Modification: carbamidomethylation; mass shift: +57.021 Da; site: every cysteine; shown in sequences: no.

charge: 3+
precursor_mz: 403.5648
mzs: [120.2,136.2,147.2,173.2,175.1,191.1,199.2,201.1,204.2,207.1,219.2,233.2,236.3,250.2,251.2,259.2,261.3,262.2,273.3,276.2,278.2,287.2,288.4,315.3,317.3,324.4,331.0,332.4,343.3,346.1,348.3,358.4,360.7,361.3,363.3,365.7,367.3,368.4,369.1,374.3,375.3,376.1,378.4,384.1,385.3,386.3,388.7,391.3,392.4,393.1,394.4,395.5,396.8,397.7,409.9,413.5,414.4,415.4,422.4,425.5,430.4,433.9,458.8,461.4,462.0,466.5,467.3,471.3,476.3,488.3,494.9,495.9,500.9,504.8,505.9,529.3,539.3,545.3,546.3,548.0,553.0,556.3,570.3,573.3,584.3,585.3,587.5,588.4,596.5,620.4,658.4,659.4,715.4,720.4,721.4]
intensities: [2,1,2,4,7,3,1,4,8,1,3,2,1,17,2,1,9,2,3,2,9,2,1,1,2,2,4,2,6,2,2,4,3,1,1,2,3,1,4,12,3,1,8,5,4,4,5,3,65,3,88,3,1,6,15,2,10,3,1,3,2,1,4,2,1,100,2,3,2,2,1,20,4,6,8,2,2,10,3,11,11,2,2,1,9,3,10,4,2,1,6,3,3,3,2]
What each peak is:
175.1 → y1
250.2 → a2 or y6^3+
278.2 → b2
343.3 → y3
374.3 → y6^2+ or b3-NH3
391.3 → b3
409.9 → y7^2+
466.5 → y8^2+
471.3 → y4
548.0 → y9^2+
584.3 → y5
585.3 → y5 iso1
Peptide candidates: {"NYLAYLKPAR": "almost certain"}
Precursor mass error: +1.0 ppm
Bond coverage: 7 of 9
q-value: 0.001
Source protein: Uncharacterized protein (A0A8W8N0B3)
Residues whose order the peaks leave open: A4-Y5, P8-A9

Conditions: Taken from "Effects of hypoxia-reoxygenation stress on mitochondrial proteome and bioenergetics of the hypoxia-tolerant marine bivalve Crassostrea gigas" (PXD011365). Organism(s): Magallana gigas. Protease: trypsin. MS2 resolution: low (0.5 m/z tolerance).